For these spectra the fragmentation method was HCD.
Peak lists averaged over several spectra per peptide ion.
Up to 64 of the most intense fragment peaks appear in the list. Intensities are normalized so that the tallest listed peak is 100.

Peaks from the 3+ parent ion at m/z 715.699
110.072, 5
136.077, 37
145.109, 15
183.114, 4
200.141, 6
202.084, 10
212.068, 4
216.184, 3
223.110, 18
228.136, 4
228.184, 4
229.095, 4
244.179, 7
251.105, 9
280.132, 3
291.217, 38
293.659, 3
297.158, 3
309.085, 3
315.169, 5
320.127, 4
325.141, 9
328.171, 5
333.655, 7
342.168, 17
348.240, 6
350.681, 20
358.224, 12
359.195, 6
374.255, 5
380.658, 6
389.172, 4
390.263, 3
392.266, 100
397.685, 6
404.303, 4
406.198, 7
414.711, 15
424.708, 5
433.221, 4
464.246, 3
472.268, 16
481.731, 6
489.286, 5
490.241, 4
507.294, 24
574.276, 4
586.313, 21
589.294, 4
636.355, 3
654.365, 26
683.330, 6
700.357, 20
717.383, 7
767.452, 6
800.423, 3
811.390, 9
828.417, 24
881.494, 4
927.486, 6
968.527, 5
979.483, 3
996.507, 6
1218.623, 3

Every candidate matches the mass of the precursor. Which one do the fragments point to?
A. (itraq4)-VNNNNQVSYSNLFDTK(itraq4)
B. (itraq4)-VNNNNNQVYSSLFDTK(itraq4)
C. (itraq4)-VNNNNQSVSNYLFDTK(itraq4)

A, which is (itraq4)-VNNNNQVSYSNLFDTK(itraq4).

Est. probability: 99%
Peak identities:
291.217 → y1
392.266 → y2
507.294 → y3
654.365 → y4
767.452 → y5
881.494 → y6
968.527 → y7
1218.623 → y9
244.179 → b1
358.224 → b2
472.268 → b3
586.313 → b4
700.357 → b5
828.417 → b6
927.486 → b7
374.255 → y2-H2O
489.286 → y3-H2O
636.355 → y4-H2O
683.330 → b5-NH3
811.390 → b6-NH3
996.507 → b8-H2O
216.184 → a1
800.423 → a6
200.141 → internal-QV-CO
202.084 → internal-SN
223.110 → internal-SY-CO
228.136 → internal-QV
229.095 → internal-NN
251.105 → internal-SY
297.158 → internal-QVS-H2O
315.169 → internal-QVS
490.241 → internal-NLFD
136.077 → Y immonium
145.109 → whole tag